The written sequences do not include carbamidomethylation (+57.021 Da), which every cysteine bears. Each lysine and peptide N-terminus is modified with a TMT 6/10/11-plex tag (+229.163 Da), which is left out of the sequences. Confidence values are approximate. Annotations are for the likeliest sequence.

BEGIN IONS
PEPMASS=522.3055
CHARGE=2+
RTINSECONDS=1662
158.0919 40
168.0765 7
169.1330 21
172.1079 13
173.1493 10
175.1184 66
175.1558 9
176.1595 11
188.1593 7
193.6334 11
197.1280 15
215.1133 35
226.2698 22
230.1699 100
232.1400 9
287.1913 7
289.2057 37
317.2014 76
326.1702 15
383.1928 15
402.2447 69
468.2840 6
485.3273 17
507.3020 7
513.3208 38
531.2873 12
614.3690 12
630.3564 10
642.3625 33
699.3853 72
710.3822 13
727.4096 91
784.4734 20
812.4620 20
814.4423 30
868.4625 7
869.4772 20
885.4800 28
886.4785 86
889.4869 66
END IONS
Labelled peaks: {"y1-NH3": 158.0919, "internal PV-CO": 169.1330, "y1": 175.1184, "internal PV": 197.1280, "y2-NH3": 215.1133, "cleaved tag": 230.1699, "y2": 232.1400, "a1": 289.2057, "b1": 317.2014, "internal PVE": 326.1702, "internal PVEG": 383.1928, "y4": 402.2447, "a3": 485.3273, "b3": 513.3208, "y5": 531.2873, "a4": 614.3690, "y6": 630.3564, "b4": 642.3625, "b5": 699.3853, "y7-NH3": 710.3822, "y7": 727.4096, "a6": 784.4734, "b6": 812.4620}
Interpretation: SPVEGLGR - 0.99
Elemental formula: C42[13C]4H79N12[15N]O14
Theoretical neutral mass: 1042.5974 Da
Precursor mass error: -0.9 ppm
Explained intensity: 71%
Cleavages seen: 7 of 7
Source protein: U5 small nuclear ribonucleoprotein TSSC4 (TSSC4, Q9Y5U2)
Observed mass: 1042.596 Da
Stretches of unproven order: none

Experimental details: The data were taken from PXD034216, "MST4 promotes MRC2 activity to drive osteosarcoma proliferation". Sample organism: Homo sapiens. Cleaved with trypsin. Peptides were fragmented with HCD and the spectra were recorded on Orbitrap Fusion.